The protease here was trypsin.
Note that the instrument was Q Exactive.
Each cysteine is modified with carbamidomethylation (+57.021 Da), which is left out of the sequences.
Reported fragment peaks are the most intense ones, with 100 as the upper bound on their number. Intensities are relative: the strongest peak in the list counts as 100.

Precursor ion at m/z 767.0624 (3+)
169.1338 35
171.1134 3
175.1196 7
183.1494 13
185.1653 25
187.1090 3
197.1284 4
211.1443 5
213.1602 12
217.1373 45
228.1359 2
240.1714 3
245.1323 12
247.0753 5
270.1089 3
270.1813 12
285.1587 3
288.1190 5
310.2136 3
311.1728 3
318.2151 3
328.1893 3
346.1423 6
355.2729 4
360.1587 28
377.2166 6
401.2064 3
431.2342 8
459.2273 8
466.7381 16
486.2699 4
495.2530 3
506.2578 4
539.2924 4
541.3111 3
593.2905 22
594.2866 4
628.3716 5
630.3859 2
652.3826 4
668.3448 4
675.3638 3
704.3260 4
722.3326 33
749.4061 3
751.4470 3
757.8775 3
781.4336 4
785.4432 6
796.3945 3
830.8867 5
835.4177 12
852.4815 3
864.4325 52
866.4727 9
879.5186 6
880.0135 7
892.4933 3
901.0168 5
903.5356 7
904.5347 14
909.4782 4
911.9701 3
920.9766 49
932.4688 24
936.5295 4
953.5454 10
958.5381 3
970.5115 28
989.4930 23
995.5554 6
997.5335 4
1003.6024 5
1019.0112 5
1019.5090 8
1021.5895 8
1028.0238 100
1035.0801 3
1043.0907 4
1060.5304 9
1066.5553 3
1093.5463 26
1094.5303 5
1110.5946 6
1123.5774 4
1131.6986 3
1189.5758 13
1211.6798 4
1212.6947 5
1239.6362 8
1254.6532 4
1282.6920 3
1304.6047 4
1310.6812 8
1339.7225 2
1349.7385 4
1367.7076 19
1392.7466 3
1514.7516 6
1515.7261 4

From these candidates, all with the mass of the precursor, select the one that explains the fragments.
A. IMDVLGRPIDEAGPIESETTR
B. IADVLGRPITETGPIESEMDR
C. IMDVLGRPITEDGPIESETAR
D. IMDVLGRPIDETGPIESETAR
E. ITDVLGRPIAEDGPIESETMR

A (IMDVLGRPIDEAGPIESETTR).

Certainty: 99%
Ion assignments:
| m/z | ion |
|---|---|
| 175.1196 | y_1 |
| 377.2166 | y_3 |
| 506.2578 | y_4 |
| 593.2905 | y_5 |
| 722.3326 | y_6 |
| 835.4177 | y_7 |
| 932.4688 | y_8 |
| 466.7381 | y_8++ |
| 989.4930 | y_9 |
| 495.2530 | y_9++ |
| 1060.5304 | y_10 |
| 1189.5758 | y_11 |
| 1304.6047 | y_12 |
| 1514.7516 | y_14 |
| 757.8775 | y_14++ |
| 864.4325 | y_16++ |
| 920.9766 | y_17++ |
| 970.5115 | y_18++ |
| 1028.0238 | y_19++ |
| 1093.5463 | y_20++ |
| 245.1323 | b_2 |
| 360.1587 | b_3 |
| 459.2273 | b_4 |
| 785.4432 | b_7 |
| 1110.5946 | b_10 |
| 1239.6362 | b_11 |
| 1310.6812 | b_12 |
| 1367.7076 | b_13 |
| 704.3260 | y_6-H2O |
| 911.9701 | y_17-H2O++ |
| 1019.0112 | y_19-H2O++ |
| 1019.5090 | y_19-NH3++ |
| 217.1373 | a_2 |
| 431.2342 | a_4 |
| 1282.6920 | a_12 |
| 171.1134 | int. LG |
| 183.1494 | int. PI-CO |
| 185.1653 | int. VL-CO |
| 211.1443 | int. PI |
| 213.1602 | int. VL |
| 247.0753 | int. MD |
| 270.1813 | int. VLG |
| 328.1893 | int. DVL |
| 346.1423 | int. MDV |